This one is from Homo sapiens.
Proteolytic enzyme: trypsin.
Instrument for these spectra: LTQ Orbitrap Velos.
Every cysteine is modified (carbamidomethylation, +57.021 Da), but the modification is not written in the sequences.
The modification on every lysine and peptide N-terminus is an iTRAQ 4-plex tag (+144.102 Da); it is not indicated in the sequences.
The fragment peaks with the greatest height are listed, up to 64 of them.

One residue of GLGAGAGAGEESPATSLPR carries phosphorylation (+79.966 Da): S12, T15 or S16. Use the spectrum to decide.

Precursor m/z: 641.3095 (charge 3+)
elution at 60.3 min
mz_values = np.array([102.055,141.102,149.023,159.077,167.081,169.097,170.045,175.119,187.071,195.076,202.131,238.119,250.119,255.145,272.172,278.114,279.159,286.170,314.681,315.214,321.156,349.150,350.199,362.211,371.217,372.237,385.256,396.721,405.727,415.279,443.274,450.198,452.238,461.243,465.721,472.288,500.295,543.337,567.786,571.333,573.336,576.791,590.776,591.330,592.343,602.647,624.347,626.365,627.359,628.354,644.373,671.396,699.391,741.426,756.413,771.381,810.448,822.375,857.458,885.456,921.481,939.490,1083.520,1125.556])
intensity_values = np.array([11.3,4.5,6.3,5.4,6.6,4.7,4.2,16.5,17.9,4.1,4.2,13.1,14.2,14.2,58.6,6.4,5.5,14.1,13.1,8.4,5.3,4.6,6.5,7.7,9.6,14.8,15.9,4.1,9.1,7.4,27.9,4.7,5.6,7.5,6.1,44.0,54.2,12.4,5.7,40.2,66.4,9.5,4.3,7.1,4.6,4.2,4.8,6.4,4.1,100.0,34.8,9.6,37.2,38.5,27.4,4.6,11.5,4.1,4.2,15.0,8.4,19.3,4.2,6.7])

Ion(s) y5 at 573.336, y6 at 644.373 and y7 at 741.426: match for S12, no match for T15. The ions y4 at 472.288, y5 at 573.336 and y7 at 741.426 fit S12 and not S16. Site = S12; peptide = GLGAGAGAGEES[+79.9663]PATSLPR.

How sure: high, 99%
Peak identities:
175.119  y1
272.172  y2
385.256  y3
472.288  y4
573.336  y5
644.373  y6
741.426  y7
371.217  y7(2+)
202.131  b1
315.214  b2
372.237  b3
443.274  b4
500.295  b5
571.333  b6
628.354  b7
699.391  b8
756.413  b9
885.456  b10
255.145  y2-17
626.365  y6-18
362.211  y7-18(2+)
810.448  y8-98
405.727  y8-98(2+)
939.490  y9-98
1125.556  y11-98
1083.520  b12-98
415.279  a4
543.337  a6
671.396  a8
857.458  a10
141.102  internal PA-28
159.077  internal GE-28
169.097  internal PA
187.071  internal GE
102.055  imm E
627.359  y6-18+i